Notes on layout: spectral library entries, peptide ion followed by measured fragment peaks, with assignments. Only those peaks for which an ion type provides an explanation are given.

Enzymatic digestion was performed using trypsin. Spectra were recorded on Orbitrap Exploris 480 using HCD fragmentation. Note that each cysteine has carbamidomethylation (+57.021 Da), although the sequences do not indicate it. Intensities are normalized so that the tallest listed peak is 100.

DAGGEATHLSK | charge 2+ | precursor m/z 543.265
102.055 6 immonium E
110.071 5 immonium H
115.050 6 int. GG
129.102 11 y1-H2O
130.086 5 y1-NH3
147.113 12 y1
159.076 100 a2
187.071 56 b2
234.145 25 y2
244.093 21 b3
301.114 10 b4
347.229 11 y3
421.722 9 y8++
441.228 7 y9-H2O++
450.233 42 y9++
484.288 13 y4
485.751 14 y10++
534.259 5 precursor-H2O++
585.336 19 y5
656.373 36 y6
739.301 7 b8
785.415 13 y7
842.437 24 y8
852.383 6 b9
881.446 6 y9-H2O
899.458 79 y9
Assignment confidence: 0.99

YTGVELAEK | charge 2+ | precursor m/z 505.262
129.102 7 y1-H2O
130.086 3 y1-NH3
136.076 100 immonium Y
147.113 6 y1
157.097 3 int. GV
159.077 2 int. TG
237.123 45 a2
247.107 3 b2-H2O
258.145 5 y2-H2O
265.118 15 b2
276.155 6 y2
286.140 6 int. GVE
304.129 5 b3-H2O
347.192 11 y3
399.224 3 int. GVEL
442.265 3 y4-H2O
460.277 11 y4
496.257 2 precursor-H2O++
571.310 5 y5-H2O
589.319 14 y5
688.388 6 y6
745.409 66 y7
828.445 3 y8-H2O
846.457 33 y8
Assignment confidence: 0.99

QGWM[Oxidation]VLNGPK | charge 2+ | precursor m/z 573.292
101.071 49 a1
129.102 61 y1-H2O
147.113 28 y1
159.092 78 immonium W
244.165 28 y2
301.187 53 y3
355.141 37 b3-NH3
502.176 44 b4-NH3
528.315 42 y5
564.287 100 precursor-H2O++
627.383 43 y6
774.416 38 y7
Assignment confidence: 0.99